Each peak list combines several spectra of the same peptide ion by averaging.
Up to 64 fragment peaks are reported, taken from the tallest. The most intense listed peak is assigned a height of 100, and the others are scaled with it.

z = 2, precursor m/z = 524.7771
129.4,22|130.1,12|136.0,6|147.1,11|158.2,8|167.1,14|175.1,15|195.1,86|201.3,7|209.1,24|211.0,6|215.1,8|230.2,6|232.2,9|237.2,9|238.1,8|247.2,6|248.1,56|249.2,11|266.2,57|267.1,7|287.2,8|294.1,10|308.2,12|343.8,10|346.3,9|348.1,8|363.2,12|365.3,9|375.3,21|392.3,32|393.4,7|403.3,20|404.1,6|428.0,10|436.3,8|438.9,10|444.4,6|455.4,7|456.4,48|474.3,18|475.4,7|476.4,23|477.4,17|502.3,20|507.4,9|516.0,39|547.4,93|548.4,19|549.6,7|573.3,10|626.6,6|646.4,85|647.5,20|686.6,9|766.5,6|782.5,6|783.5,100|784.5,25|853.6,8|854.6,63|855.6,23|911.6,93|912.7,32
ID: HGAHVALMGR
Confidence: 0.99
Elemental formula: C44H73N17O11S | Matched intensity: 80% | Cleavages seen: 9 of 9 | Order taken from the database: none
Peak identities:
y7	783.5
y5	547.4
y9	911.6
b2	195.1
y6	646.4
y8	854.6
b3	266.2
b3-H2O	248.1
y9 2+	456.4
p-H2O 2+	516.0
y7 2+	392.3
y9 13C	912.7
y7 13C	784.5
y4	476.4
y8 13C	855.6
a4	375.3
y6 13C	647.5
b5	502.3
b4	403.3
y5 13C	548.4
a5	474.3
y1	175.1
a2	167.1
y3	363.2
b6	573.3
y8 2+	428.0
b7	686.6
y2	232.2
y3-NH3	346.3
y1-NH3	158.2
b6 2+	287.2
y2-NH3	215.1
b4 13C	404.1
y7-NH3	766.5

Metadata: This one is from Zea mays. Peptides were fragmented with HCD. Low-resolution MS/MS; allow 0.5 m/z on fragment masses.